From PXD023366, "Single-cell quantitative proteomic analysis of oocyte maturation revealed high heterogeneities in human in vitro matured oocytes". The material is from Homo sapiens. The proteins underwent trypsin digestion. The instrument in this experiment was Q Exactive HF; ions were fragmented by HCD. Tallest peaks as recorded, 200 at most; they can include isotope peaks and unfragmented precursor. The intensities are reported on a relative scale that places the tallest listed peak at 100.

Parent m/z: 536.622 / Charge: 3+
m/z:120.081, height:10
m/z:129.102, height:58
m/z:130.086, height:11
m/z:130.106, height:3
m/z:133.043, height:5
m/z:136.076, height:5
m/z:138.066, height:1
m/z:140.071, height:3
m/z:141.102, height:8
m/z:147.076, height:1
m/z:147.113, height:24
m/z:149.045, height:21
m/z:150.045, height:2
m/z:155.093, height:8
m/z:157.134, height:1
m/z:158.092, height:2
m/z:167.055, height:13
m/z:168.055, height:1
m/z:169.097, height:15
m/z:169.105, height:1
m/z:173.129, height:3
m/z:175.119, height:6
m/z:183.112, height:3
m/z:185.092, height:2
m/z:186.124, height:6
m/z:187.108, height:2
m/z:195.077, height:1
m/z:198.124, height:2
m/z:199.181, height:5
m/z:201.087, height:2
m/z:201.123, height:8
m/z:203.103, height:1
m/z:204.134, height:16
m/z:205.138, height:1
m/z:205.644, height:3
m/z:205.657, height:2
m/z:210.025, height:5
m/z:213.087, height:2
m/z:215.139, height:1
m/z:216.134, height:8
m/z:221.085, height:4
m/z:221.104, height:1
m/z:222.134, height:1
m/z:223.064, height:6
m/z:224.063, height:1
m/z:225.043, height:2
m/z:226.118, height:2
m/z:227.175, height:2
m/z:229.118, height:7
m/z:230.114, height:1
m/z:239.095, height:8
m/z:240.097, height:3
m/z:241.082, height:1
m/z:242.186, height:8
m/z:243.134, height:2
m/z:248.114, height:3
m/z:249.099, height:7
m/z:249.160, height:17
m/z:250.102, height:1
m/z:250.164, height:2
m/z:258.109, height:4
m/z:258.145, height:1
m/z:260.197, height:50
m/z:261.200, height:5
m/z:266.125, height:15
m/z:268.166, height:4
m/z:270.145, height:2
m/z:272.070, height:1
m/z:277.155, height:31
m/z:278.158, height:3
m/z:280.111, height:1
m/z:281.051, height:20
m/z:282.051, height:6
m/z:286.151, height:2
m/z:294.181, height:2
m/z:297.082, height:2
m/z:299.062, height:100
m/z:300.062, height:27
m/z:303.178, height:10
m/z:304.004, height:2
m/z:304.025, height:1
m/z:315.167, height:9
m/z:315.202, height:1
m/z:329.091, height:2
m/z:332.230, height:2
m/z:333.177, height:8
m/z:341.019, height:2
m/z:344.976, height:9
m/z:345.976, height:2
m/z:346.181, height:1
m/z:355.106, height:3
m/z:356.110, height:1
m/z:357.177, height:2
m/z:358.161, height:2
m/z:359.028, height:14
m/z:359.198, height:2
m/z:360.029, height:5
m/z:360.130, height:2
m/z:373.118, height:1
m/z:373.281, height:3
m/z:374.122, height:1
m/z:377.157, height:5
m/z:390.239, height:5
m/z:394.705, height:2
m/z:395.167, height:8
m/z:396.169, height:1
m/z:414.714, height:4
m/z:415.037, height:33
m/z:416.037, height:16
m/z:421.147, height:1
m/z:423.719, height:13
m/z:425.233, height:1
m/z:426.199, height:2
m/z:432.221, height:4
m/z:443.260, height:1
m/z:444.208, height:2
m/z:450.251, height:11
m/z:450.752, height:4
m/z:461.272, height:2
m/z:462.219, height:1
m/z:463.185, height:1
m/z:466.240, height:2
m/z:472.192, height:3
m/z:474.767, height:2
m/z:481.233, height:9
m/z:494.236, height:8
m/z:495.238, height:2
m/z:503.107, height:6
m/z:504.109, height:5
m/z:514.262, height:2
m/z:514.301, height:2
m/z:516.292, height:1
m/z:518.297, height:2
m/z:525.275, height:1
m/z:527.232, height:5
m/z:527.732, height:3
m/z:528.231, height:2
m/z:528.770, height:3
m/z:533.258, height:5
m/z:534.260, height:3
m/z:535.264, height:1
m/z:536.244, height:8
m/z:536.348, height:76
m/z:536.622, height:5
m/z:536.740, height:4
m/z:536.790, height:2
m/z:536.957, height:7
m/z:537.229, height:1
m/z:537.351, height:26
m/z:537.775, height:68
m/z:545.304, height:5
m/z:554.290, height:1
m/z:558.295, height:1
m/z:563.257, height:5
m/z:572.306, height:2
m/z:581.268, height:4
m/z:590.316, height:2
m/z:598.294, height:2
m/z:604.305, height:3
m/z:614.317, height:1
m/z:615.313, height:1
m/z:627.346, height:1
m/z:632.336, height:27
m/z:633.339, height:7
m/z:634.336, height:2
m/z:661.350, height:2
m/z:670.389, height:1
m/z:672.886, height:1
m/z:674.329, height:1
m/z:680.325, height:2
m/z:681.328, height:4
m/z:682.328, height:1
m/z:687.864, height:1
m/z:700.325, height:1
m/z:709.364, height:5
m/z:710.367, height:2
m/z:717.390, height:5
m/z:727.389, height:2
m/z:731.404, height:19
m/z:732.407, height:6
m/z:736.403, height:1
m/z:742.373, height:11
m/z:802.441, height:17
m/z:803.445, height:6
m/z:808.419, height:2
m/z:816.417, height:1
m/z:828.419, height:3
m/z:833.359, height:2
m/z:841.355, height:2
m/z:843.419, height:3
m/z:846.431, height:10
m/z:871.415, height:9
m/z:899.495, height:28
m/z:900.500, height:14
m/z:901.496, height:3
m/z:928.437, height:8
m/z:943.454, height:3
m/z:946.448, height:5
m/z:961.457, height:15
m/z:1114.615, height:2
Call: HQEVSKPAVSLEQR, very strong
Molecular formula: C68H114N22O23 | Theoretical neutral mass: 1606.8427 Da | Explained intensity: 19% | Precursor neutral mass: 1606.844 Da | Order not shown by the fragments: H1-Q2
Marked peaks: 158.09 = y1-NH3 | 175.12 = y1 | 248.11 = b2-H2O | 249.10 = b2-NH3 | 250.10 = b2-NH3 isotope | 266.13 = b2 | 286.15 = y2-NH3 | 303.18 = y2 | 346.18 = b6-H2O 2+ | 377.16 = b3-H2O | 394.71 = b7-H2O 2+ | 395.17 = b3 | 396.17 = b3 isotope | 432.22 = y3 | 450.25 = y8 2+ | 450.75 = y8 2+ isotope | 466.24 = a4 | 494.24 = b4 | 495.24 = b4 isotope | 514.30 = y9 2+ | 536.62 = parent 3+ | 536.96 = parent 3+ isotope | 545.30 = y4 | 563.26 = b5-H2O | 581.27 = b5 | 615.31 = y5-NH3 | 632.34 = y5 | 633.34 = y5 isotope | 709.36 = b6 | 710.37 = b6 isotope | 727.39 = y13-NH3 2+ | 731.40 = y6 | 732.41 = y6 isotope | 802.44 = y7 | 803.45 = y7 isotope | 899.50 = y8 | 900.50 = y8 isotope | 901.50 = y8 2nd isotope | 1114.62 = y10
Another precursor seems to contribute: ETC[Carbamidomethyl]FAEEGK (2+, m/z 535.73): 147.11 = y1 | 204.13 = y2 | 333.18 = y3 | 462.22 = y4 | 533.26 = y5 | 680.33 = y6